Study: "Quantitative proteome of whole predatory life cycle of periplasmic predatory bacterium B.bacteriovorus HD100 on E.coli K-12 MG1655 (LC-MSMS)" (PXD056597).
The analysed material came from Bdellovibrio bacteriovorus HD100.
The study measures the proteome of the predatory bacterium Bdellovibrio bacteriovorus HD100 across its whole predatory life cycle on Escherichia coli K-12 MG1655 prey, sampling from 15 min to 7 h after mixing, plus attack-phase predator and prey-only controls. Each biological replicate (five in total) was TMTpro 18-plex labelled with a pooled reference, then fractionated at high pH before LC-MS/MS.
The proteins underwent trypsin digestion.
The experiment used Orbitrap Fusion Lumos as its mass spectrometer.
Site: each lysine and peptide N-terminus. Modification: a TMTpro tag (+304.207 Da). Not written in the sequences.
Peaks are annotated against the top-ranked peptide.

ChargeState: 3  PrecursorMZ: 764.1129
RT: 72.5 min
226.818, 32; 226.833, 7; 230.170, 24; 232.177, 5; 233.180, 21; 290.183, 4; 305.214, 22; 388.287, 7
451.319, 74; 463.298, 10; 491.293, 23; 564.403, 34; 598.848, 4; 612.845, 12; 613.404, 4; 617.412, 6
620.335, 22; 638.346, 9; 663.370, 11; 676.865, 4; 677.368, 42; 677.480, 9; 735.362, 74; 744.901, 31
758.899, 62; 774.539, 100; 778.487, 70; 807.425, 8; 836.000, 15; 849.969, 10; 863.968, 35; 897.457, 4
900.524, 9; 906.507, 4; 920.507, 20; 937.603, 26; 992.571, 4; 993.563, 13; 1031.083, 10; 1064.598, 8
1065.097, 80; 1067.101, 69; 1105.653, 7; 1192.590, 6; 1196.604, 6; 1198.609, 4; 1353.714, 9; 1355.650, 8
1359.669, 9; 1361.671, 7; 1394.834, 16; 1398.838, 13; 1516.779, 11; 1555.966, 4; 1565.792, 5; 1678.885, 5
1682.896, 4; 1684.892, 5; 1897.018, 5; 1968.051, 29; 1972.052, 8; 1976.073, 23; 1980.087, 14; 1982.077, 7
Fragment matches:
| m/z | ion |
|---|---|
| 451.319 | y1 |
| 564.403 | y2 |
| 677.480 | y3 |
| 774.539 | y4 |
| 937.603 | y5 |
| 1555.966 | y8 |
| 778.487 | y8^2 |
| 836.000 | y9^2 |
| 900.524 | y10^2 |
| 491.293 | b1 |
| 620.335 | b2 |
| 735.362 | b3 |
| 612.845 | b5^2 |
| 677.368 | b6^2 |
| 1516.779 | b7 |
| 758.899 | b7^2 |
| 807.425 | b8^2 |
| 863.968 | b9^2 |
| 920.507 | b10^2 |
| 463.298 | a1 |
| 305.214 | cleaved tag |
First choice: WEDGKEYPLIK
P(correct): 0.99
Modifications: only the fixed ones; Chemical formula: C89[13C]21H171N17[15N]6O28; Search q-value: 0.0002; From protein: Large ribosomal subunit protein bL31B (rpmE2, Q6MRL0); Residues: 37-47; Taxon: Bdellovibrio bacteriovorus; Stretches of unproven order: G4-K5